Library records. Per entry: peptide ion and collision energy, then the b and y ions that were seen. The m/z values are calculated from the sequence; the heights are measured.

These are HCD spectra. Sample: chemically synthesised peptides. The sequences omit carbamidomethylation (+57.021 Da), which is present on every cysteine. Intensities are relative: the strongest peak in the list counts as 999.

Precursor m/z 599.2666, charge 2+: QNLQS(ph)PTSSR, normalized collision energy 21
mz 175.1190 abund 80 y(1)
mz 243.1088 abund 290 b(2)
mz 262.1510 abund 190 y(2)
mz 349.1830 abund 290 y(3)
mz 356.1928 abund 300 b(3)
mz 421.6738 abund 370 y(7)(2+)
mz 450.2307 abund 60 y(4)
mz 478.2159 abund 200 y(8)(2+)
mz 484.2514 abund 150 b(4)
mz 535.2373 abund 150 y(9)(2+)
mz 547.2834 abund 939 y(5)
mz 714.2818 abund 999 y(6)
mz 842.3404 abund 240 y(7)
mz 955.4244 abund 410 y(8)
mz 1069.4674 abund 90 y(9)

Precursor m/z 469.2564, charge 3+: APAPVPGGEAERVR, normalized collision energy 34
mz 169.0972 abund 250 b(2)
mz 175.1190 abund 30 y(1)
mz 240.1343 abund 40 b(3)
mz 315.6877 abund 10 y(5)(2+)
mz 430.2885 abund 10 y(3)
mz 437.2305 abund 30 y(8)(2+)
mz 485.7569 abund 999 y(9)(2+)
mz 535.2911 abund 70 y(10)(2+)
mz 583.8174 abund 410 y(11)(2+)
mz 619.3360 abund 210 y(12)(2+)
mz 667.8624 abund 30 y(13)(2+)
mz 873.4537 abund 10 y(8)
mz 970.5065 abund 80 y(9)

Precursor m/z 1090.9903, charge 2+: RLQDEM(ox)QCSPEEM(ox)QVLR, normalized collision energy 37
mz 175.1190 abund 545 y(1)
mz 288.2030 abund 91 y(2)
mz 387.2714 abund 61 y(3)
mz 398.2510 abund 151 b(3)
mz 513.2780 abund 999 b(4)
mz 515.3300 abund 121 y(4)
mz 642.3206 abund 212 b(5)
mz 1017.5034 abund 61 y(8)
mz 1164.4772 abund 121 b(9)
mz 1519.6151 abund 30 b(12)

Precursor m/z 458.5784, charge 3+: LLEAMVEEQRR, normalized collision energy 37
mz 175.1190 abund 569 y(1)
mz 227.1754 abund 190 b(2)
mz 230.1430 abund 120 y(3)(2+)
mz 294.6642 abund 160 y(4)(2+)
mz 331.2201 abund 30 y(2)
mz 359.1855 abund 50 y(5)(2+)
mz 408.7198 abund 110 y(6)(2+)
mz 459.2786 abund 70 y(3)
mz 474.2400 abund 200 y(7)(2+)
mz 509.7585 abund 619 y(8)(2+)
mz 574.2798 abund 999 y(9)(2+)
mz 588.3212 abund 60 y(4)
mz 630.8219 abund 430 y(10)(2+)
mz 717.3638 abund 80 y(5)
mz 816.4323 abund 90 y(6)
mz 947.4727 abund 30 y(7)
mz 1018.5098 abund 20 y(8)

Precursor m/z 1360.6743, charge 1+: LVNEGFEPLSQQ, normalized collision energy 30
mz 147.0764 abund 90 y(1)
mz 213.1598 abund 20 b(2)
mz 275.1350 abund 70 y(2)
mz 327.2027 abund 30 b(3)
mz 362.1670 abund 140 y(3)
mz 456.2453 abund 30 b(4)
mz 475.2511 abund 20 y(4)
mz 513.2667 abund 30 b(5)
mz 572.3038 abund 999 y(5)
mz 660.3351 abund 30 b(6)
mz 701.3464 abund 70 y(6)
mz 789.3777 abund 60 b(7)
mz 886.4305 abund 20 b(8)
mz 999.5146 abund 20 b(9)

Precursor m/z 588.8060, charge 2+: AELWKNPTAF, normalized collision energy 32
mz 166.0863 abund 999 y(1)
mz 201.0870 abund 849 b(2)
mz 237.1234 abund 430 y(2)
mz 314.1711 abund 210 b(3)
mz 420.2242 abund 50 b(7)(2+)
mz 435.2238 abund 290 y(4)
mz 488.7662 abund 40 y(8)(2+)
mz 500.2504 abund 130 b(4)
mz 549.2667 abund 150 y(5)
mz 628.3453 abund 60 b(5)
mz 677.3617 abund 430 y(6)
mz 742.3882 abund 330 b(6)
mz 863.4410 abund 390 y(7)
mz 940.4887 abund 120 b(8)
mz 976.5251 abund 170 y(8)
mz 1011.5258 abund 110 b(9)

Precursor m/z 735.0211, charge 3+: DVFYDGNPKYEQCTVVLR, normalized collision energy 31
mz 175.1190 abund 260 y(1)
mz 215.1026 abund 759 b(2)
mz 288.2030 abund 240 y(2)
mz 362.1711 abund 380 b(3)
mz 374.2127 abund 30 y(6)(2+)
mz 387.2714 abund 360 y(3)
mz 486.3398 abund 210 y(4)
mz 525.2344 abund 40 b(4)
mz 584.2950 abund 40 y(9)(2+)
mz 587.3875 abund 410 y(5)
mz 600.2720 abund 20 b(10)(2+)
mz 640.2613 abund 30 b(5)
mz 648.3425 abund 30 y(10)(2+)
mz 747.4182 abund 629 y(6)
mz 753.8903 abund 999 y(12)(2+)
mz 782.4011 abund 829 y(13)(2+)
mz 839.9145 abund 470 y(14)(2+)
mz 875.4767 abund 559 y(7)
mz 921.4462 abund 350 y(15)(2+)
mz 994.9803 abund 240 y(16)(2+)
mz 1004.5193 abund 599 y(8)
mz 1167.5826 abund 609 y(9)
mz 1563.7948 abund 30 y(13)

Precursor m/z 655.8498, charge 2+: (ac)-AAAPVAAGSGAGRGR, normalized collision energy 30
mz 175.1190 abund 70 y(1)
mz 185.0921 abund 539 b(2)
mz 232.1404 abund 50 y(2)
mz 256.1292 abund 330 b(3)
mz 330.6805 abund 10 y(7)(2+)
mz 353.1819 abund 110 b(4)
mz 359.1912 abund 20 y(8)(2+)
mz 394.7097 abund 30 y(9)(2+)
mz 430.2283 abund 80 y(10)(2+)
mz 445.2630 abund 10 y(4)
mz 452.2504 abund 90 b(5)
mz 479.7625 abund 10 y(11)(2+)
mz 516.3001 abund 20 y(5)
mz 523.2875 abund 90 b(6)
mz 528.2889 abund 999 y(12)(2+)
mz 540.2833 abund 10 b(13)(2+)
mz 563.8074 abund 200 y(13)(2+)
mz 573.3216 abund 30 y(6)
mz 594.3246 abund 20 b(7)
mz 599.3260 abund 130 y(14)(2+)
mz 651.3461 abund 10 b(8)
mz 660.3536 abund 20 y(7)
mz 717.3751 abund 120 y(8)
mz 788.4122 abund 110 y(9)
mz 859.4493 abund 110 y(10)
mz 958.5177 abund 40 y(11)
mz 1055.5704 abund 250 y(12)
mz 1079.5592 abund 30 b(13)
mz 1126.6075 abund 10 y(13)
mz 1136.5807 abund 30 b(14)

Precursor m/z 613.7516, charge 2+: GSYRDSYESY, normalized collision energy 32
mz 145.0608 abund 20 b(2)
mz 182.0812 abund 899 y(1)
mz 269.1132 abund 639 y(2)
mz 333.6457 abund 10 b(6)(2+)
mz 464.2252 abund 60 b(4)
mz 579.2521 abund 80 b(5)
mz 666.2842 abund 180 b(6)
mz 829.3475 abund 440 b(7)
mz 919.3792 abund 30 y(7)
mz 958.3901 abund 999 b(8)
mz 1045.4221 abund 280 b(9)
mz 1082.4425 abund 20 y(8)

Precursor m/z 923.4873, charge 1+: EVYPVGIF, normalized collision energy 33
mz 166.0863 abund 90 y(1)
mz 229.1183 abund 430 b(2)
mz 336.1918 abund 120 y(3)
mz 392.1816 abund 180 b(3)
mz 435.2602 abund 70 y(4)
mz 489.2344 abund 150 b(4)
mz 532.3130 abund 999 y(5)
mz 645.3243 abund 110 b(6)
mz 695.3763 abund 270 y(6)

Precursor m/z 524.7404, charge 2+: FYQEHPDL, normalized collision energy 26
mz 132.1019 abund 30 y(1)
mz 247.1288 abund 20 y(2)
mz 311.1390 abund 420 b(2)
mz 344.1816 abund 360 y(3)
mz 369.6745 abund 40 y(6)(2+)
mz 439.1976 abund 80 b(3)
mz 451.2061 abund 180 y(7)(2+)
mz 459.1931 abund 80 b(7)(2+)
mz 481.2405 abund 160 y(4)
mz 568.2402 abund 30 b(4)
mz 610.2831 abund 230 y(5)
mz 705.2991 abund 90 b(5)
mz 738.3417 abund 999 y(6)
mz 901.4050 abund 450 y(7)
mz 917.3788 abund 20 b(7)

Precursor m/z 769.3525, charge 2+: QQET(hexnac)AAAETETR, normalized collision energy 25
mz 257.1244 abund 290 b(2)
mz 276.1666 abund 170 y(2)
mz 386.1670 abund 90 b(3)
mz 405.2092 abund 110 y(3)
mz 506.2569 abund 370 y(4)
mz 635.2995 abund 500 y(5)
mz 706.3366 abund 869 y(6)
mz 777.3737 abund 999 y(7)
mz 848.4108 abund 460 y(8)
mz 1281.5804 abund 80 y(10)

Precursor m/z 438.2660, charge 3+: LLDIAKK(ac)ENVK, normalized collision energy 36
mz 147.1128 abund 549 y(1)
mz 227.1754 abund 140 b(2)
mz 246.1812 abund 150 y(2)
mz 342.2024 abund 200 b(3)
mz 360.2242 abund 230 y(3)
mz 394.2372 abund 370 y(6)(2+)
mz 429.7558 abund 589 y(7)(2+)
mz 486.2979 abund 290 y(8)(2+)
mz 489.2667 abund 300 y(4)
mz 543.8113 abund 300 y(9)(2+)
mz 600.3533 abund 140 y(10)(2+)
mz 659.3723 abund 899 y(5)
mz 787.4672 abund 619 y(6)
mz 858.5043 abund 999 y(7)
mz 1086.6154 abund 40 y(9)